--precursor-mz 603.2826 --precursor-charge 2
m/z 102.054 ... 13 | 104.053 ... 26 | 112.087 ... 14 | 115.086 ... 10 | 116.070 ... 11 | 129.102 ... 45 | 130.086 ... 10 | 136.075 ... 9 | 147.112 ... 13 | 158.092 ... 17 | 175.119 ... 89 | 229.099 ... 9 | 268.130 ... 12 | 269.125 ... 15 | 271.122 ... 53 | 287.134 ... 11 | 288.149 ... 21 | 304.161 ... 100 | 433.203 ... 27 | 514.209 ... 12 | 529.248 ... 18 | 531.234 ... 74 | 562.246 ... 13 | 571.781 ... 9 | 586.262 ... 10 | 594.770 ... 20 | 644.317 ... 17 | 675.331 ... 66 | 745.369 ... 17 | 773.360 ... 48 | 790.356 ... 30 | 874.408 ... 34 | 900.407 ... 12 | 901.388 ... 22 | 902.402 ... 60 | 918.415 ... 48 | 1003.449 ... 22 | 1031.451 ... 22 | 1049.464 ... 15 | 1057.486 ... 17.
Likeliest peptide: MRQDLEEER [firm, 99%]
Bond coverage: 7 of 8
Neutral mass: 1204.551 Da
Peak assignments: y2 (304.161) | y1 (175.119) | b4 (531.234) | y5 (675.331) | b7 (902.402) | b2-17 (271.122) | b6 (773.360) | y7 (918.415) | a7 (874.408) | y6 (790.356) | y3 (433.203) | imm(M) (104.053) | a8 (1003.449) | y7-17 (901.388) | b8 (1031.451) | b2 (288.149) | parent-17^2+ (594.770) | y8-17^2+ (529.248) | b5 (644.317) | a6 (745.369) | y8-17 (1057.486) | y1-17 (158.092) | imm(R-17) (112.087) | imm(E) (102.054) | y4 (562.246) | b4-17 (514.209) | y7-18 (900.407) | y2-17 (287.134)

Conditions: Recorded for this sample: run type: standard. Fragment ions were generated by HCD. Sample: chemically synthesised peptides.